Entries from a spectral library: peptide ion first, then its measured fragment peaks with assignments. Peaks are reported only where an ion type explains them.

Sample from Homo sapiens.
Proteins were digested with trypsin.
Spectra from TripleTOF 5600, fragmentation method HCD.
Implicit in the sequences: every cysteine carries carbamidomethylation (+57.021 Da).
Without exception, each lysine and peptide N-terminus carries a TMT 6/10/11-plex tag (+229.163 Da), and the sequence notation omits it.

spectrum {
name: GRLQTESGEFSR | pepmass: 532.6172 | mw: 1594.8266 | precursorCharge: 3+
- 112.087;0.15 immonium R-NH3
- 120.081;0.84 immonium F
- 158.092;0.41 y1-NH3
- 175.119;0.93 y1
- 187.071;0.10 int(GE)
- 222.150;0.22 b2++
- 230.170;0.77 whole tag
- 245.125;0.31 y2-NH3
- 262.152;0.15 y2
- 274.104;0.18 int(ESG)
- 287.195;0.08 b1
- 342.724;0.08 b4++
- 384.731;0.07 b5-NH3++
- 392.195;0.15 y3-NH3
- 409.220;0.49 y3
- 426.267;0.71 b2-NH3
- 457.768;0.21 b6++
- 501.286;0.13 b7++
- 520.790;0.07 b8-H2O++
- 526.613;0.15 precursor-H2O+++
- 529.795;0.35 b8++
- 538.263;0.08 y4
- 539.352;0.50 b3-NH3
- 556.378;0.30 b3
- 594.316;1.00 b9++
- 595.288;0.49 y5
- 664.313;0.08 y6-H2O
- 667.411;0.35 b4-NH3
- 667.853;0.15 b10++
- 682.318;0.89 y6
- 768.455;0.11 b5-NH3
- 793.352;0.16 y7-H2O
- 811.362;0.37 y7
- 894.401;0.08 y8-H2O
- 897.503;0.06 b6-NH3
- 912.410;0.42 y8
- 1022.457;0.07 y9-H2O
- 1023.445;0.12 y9-NH3
- 1040.465;0.13 y9
- 1153.553;0.15 y10
- 1159.630;0.11 a9
- 1187.626;0.17 b9
}
Confidence in the match: 0.99

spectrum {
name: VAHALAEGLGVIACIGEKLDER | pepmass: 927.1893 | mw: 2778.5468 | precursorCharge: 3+
- 110.071;0.19 immonium H
- 112.087;0.04 immonium R-NH3
- 158.092;0.06 y1-NH3
- 175.119;0.29 y1
- 230.170;1.00 whole tag
- 269.171;0.07 b3++
- 280.139;0.05 int(AHA)
- 301.244;0.09 a1
- 304.163;0.22 y2
- 304.690;0.12 b4++
- 329.239;0.10 b1
- 361.232;0.07 b5++
- 396.754;0.04 b6++
- 400.278;0.13 b2
- 489.783;0.12 b8++
- 509.342;0.05 a3
- 537.335;0.15 b3
- 574.843;0.05 b10++
- 608.373;0.17 b4
- 721.462;0.04 b5
- 978.555;0.04 b8
- 1075.595;0.06 y7
- 1091.649;0.03 b9
- 1229.687;0.04 b20-H2O++
- 1419.736;0.05 y10
}
Confidence in the match: 0.99